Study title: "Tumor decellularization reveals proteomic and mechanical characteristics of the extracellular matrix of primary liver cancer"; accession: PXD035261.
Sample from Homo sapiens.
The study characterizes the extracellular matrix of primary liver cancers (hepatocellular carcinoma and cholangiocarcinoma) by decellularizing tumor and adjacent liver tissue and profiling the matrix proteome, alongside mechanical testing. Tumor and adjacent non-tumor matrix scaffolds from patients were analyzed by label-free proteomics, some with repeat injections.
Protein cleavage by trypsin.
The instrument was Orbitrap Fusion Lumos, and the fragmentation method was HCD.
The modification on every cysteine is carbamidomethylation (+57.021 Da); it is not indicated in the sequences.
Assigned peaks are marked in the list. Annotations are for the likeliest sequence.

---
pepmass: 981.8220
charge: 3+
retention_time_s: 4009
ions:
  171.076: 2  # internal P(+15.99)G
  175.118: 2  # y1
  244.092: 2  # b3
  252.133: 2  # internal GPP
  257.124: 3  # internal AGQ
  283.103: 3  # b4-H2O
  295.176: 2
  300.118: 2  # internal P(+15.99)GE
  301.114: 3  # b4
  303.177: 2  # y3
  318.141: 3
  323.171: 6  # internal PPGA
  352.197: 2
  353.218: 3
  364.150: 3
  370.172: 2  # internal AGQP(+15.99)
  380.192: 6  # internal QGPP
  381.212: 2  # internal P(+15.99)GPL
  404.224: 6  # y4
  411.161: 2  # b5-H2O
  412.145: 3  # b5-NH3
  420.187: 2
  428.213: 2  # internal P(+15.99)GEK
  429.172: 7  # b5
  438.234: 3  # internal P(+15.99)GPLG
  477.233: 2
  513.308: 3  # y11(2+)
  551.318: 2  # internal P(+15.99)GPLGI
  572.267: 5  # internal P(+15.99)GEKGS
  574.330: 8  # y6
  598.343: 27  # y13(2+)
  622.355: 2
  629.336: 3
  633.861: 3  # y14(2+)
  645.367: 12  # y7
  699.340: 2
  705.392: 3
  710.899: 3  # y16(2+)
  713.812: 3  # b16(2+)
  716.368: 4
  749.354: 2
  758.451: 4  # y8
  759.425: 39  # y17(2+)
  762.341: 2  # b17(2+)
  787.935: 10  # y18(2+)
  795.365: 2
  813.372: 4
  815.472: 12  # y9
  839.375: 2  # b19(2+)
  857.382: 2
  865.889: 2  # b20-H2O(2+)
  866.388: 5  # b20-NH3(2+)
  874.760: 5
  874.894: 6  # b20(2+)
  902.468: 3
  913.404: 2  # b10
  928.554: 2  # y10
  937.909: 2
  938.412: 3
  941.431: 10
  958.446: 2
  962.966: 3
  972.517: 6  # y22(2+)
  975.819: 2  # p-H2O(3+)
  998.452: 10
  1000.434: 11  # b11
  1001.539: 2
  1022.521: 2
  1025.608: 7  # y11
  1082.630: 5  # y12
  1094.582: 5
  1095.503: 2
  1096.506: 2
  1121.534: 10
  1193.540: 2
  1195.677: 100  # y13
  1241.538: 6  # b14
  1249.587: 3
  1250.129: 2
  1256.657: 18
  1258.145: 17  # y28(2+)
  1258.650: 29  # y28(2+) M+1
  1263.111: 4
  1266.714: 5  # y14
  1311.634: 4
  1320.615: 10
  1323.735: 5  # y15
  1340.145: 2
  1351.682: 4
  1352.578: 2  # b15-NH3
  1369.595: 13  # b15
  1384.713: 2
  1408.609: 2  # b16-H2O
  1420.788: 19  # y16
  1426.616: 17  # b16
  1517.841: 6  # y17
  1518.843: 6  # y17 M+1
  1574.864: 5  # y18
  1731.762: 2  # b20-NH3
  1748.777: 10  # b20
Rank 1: GDAGQP(+15.99)GEKGSP(+15.99)GAQGPPGAP(+15.99)GPLGIAGITGAR
How sure: 70%
Observed mass: 2942.444 Da